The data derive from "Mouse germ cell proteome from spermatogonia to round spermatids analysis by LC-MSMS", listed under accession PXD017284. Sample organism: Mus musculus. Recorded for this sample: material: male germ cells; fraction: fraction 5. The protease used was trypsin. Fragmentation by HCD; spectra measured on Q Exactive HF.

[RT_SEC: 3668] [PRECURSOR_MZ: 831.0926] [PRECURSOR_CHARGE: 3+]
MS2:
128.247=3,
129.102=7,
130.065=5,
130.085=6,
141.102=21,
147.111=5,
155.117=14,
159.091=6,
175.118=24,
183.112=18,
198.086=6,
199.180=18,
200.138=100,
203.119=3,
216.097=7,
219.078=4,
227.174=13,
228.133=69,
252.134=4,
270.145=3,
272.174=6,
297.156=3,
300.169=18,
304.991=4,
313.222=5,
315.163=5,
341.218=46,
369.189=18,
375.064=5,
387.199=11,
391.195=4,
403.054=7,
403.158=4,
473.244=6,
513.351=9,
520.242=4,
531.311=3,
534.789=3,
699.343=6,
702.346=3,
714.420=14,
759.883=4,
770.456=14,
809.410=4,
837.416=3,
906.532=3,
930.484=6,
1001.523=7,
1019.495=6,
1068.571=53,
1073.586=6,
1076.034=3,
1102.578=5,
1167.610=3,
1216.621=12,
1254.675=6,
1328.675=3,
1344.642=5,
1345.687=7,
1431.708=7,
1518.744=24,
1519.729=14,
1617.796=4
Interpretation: NILITTSMVSSQNTATDSNPLKR
Conf.: 99%
Molecular formula: C103H179N31O38S | Calculated monoisotopic mass: 2490.2748 Da | Precursor error: -7.6 ppm | Share of listed intensity explained: 55% | Cleavages seen: 13 of 22 | Protein match: Transcription initiation factor TFIID subunit 9B (Taf9b, Q6NZA9) | Residues: 216-238 | Neutral mass: 2490.256 Da
Peak assignments: y1 (175.118) | int SQ-H2O (198.086) | int IL-CO (199.180) | a2 (200.138) | int SQ (216.097) | int SM (219.078) | int IL (227.174) | b2 (228.133) | a3 (313.222) | b3 (341.218) | y4 (513.351) | y6 (714.420) | y14 2+ (759.883) | y15 2+ (809.410) | y8 (930.484) | y9 (1001.523) | y19 2+ (1019.495) | y20 2+ (1076.034) | y10 (1102.578) | y11 (1216.621) | y13 (1431.708) | y14 (1518.744) | y15 (1617.796)